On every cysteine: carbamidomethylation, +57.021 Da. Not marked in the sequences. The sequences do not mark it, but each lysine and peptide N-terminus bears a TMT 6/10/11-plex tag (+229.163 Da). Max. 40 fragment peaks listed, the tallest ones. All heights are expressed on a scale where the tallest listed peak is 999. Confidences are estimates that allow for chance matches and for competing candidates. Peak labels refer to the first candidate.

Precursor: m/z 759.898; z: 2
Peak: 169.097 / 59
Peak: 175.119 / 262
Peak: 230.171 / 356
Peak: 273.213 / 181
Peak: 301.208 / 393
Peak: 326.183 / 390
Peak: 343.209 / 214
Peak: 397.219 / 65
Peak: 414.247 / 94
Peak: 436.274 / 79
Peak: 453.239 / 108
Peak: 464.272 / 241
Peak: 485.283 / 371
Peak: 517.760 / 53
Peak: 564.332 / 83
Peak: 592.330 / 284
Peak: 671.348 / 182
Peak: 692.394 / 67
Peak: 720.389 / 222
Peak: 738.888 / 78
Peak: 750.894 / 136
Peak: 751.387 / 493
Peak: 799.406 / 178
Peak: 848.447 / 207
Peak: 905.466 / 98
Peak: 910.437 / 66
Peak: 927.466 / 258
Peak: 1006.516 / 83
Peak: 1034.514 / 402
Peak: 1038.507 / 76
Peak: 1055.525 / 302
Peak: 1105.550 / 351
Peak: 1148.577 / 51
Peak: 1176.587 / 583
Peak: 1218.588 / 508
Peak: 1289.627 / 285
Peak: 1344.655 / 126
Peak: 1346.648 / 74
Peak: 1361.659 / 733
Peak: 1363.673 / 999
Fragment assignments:
175.12  y1
343.21  y3
414.25  y4
485.28  y5
671.35  y7
799.41  y8
927.47  y9
1055.53  y10
1218.59  y11
301.21  b1
464.27  b2
592.33  b3
720.39  b4
848.45  b5
905.47  b6
1034.51  b7
1105.55  b8
1176.59  b9
326.18  y3-NH3
397.22  y4-NH3
910.44  y9-NH3
1038.51  y10-NH3
273.21  a1
436.27  a2
564.33  a3
692.39  a4
1006.52  a7
750.89  prec-H2O 2+
751.39  prec-NH3 2+
169.10  int(AP)
230.17  intact tag
Peptide candidates: {"AYQQQGEAAPAR": "99%"}
Modifications: only the fixed ones | Backbone bonds with an ion: 10 of 11 | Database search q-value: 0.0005 | Protein match: Uncharacterized protein (CHLRE_02g084150v5, A0A2K3E0P6) | Position in protein: 1364-1375 | Measured neutral mass: 1517.781 Da

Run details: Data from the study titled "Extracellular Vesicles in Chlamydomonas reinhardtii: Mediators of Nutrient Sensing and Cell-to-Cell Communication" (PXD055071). The sample is from Chlamydomonas reinhardtii. Experimental condition: material: extracellular vesicles from culture medium. The protein sample was treated with trypsin for digestion. MS/MS on Orbitrap Fusion, fragmentation by HCD.